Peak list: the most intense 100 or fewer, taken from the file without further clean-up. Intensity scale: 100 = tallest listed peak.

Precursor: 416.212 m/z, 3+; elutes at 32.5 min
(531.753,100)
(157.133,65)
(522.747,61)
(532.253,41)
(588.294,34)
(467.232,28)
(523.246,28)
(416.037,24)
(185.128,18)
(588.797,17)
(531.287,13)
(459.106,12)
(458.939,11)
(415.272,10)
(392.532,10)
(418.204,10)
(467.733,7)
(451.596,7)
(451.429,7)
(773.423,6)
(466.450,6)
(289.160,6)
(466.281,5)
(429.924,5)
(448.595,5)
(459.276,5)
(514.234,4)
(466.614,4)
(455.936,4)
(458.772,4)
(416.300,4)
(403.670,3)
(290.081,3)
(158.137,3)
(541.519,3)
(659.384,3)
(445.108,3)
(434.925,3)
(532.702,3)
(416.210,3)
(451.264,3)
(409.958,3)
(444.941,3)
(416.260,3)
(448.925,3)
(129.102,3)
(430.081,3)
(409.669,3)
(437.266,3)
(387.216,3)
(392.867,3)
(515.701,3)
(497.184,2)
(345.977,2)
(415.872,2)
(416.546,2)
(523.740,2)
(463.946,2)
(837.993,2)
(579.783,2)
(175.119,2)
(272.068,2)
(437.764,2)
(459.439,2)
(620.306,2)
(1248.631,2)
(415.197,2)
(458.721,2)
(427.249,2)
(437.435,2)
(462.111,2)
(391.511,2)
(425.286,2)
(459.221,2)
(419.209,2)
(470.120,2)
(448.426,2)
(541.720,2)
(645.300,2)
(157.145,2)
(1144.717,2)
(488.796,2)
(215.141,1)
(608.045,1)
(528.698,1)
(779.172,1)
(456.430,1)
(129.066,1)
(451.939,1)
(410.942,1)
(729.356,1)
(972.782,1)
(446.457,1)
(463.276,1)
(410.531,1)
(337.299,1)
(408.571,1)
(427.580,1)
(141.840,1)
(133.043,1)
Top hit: ALEC[Carbamidomethyl]NKLENR 99%
Modified residues: carbamidomethylation on C4 | Intensity explained: 68% | Bonds covered: 9 of 9 | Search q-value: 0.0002 | From protein: Pre-mRNA-splicing factor cdc5 (cdc5, P39964) | Position in protein: 669-678 | Protein's organism: Schizosaccharomyces pombe | Precursor neutral mass: 1245.614 Da | Residues whose order the peaks leave open: none
Assigned peaks: y8²⁺ at 531.753, a2 at 157.133, y8-H2O²⁺ at 522.747, y8²⁺ M+1 at 532.253, y9²⁺ at 588.294, y7²⁺ at 467.232, y8-H2O²⁺ M+1 at 523.246, b2 at 185.128, y9²⁺ M+1 at 588.797, y4 at 531.287, y9³⁺ at 392.532, y3 at 418.204, y7²⁺ M+1 at 467.733, y6 at 773.423, y2 at 289.160, int(EC[Carbamidomethyl]) at 290.081, a2 M+1 at 158.137, y5 at 659.384, prec³⁺ at 416.210, y6²⁺ at 387.216, y9³⁺ M+1 at 392.867, prec³⁺ M+1 at 416.546, y9-NH3²⁺ at 579.783, y1 at 175.119, int(EC[Carbamidomethyl]-H2O) at 272.068, y7-NH3²⁺ at 458.721, y3 M+1 at 419.209, prec-NH3³⁺ at 410.531, immonium C(cam) at 133.043

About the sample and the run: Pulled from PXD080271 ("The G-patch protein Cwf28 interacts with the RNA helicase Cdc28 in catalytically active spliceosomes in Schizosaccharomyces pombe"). The biological source of the sample is Schizosaccharomyces pombe. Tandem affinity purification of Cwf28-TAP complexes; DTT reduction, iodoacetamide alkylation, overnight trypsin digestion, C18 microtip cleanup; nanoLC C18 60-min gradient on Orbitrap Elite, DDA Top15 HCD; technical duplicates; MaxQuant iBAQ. Sample details: strain: h- cwf28-TAP::KanMX4; genotype: Cwf28 C-terminally TAP-tagged; material: tandem affinity purification eluate from cells; treatment: bait: Cwf28-TAP; medium: YE + 5S, 32 °C; extract: tandem affinity purification, tryptic digest. Digest: trypsin. The fragmentation method was HCD, and the measurements were made on LTQ Orbitrap Elite.